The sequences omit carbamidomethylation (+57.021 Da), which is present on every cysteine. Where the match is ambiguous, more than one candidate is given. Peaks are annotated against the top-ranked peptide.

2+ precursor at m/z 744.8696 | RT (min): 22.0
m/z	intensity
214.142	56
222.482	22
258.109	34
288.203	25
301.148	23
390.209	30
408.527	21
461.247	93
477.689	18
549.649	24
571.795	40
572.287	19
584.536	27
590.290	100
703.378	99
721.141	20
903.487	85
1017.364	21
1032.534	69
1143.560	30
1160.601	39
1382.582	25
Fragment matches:
258.109 int EQ
390.209 y3
461.247 y4
571.795 y9-H2O++
572.287 y5-H2O
590.290 y5
703.378 y6
903.487 y7
1032.534 y8
1143.560 y9-NH3
1160.601 y9
Candidate: AAGEQEK[Lactyl]LEATNR (90%)
PTMs: lactylation on K7
Calculated monoisotopic mass: 1487.7216 Da
Error: +2.0 ppm
Explained intensity: 69%
Cleavages seen: 7 of 12
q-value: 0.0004
Protein: Pre-mRNA-splicing factor ATP-dependent RNA helicase DHX16 (DHX16, O60231)
Protein positions: 285-297
Taxon: Homo sapiens
Order not shown by the fragments: A1-E4, T11-R13

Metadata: The analysed material came from Homo sapiens. Experimental condition: strain: HepG2; material: cells; health: hepatoblastoma; genotype: SIRT1 knockout; extract: lysine lactylation peptide enrichment (pan anti-Kla). enzyme=trypsin. Recorded with HCD fragmentation (instrument: Q Exactive HF).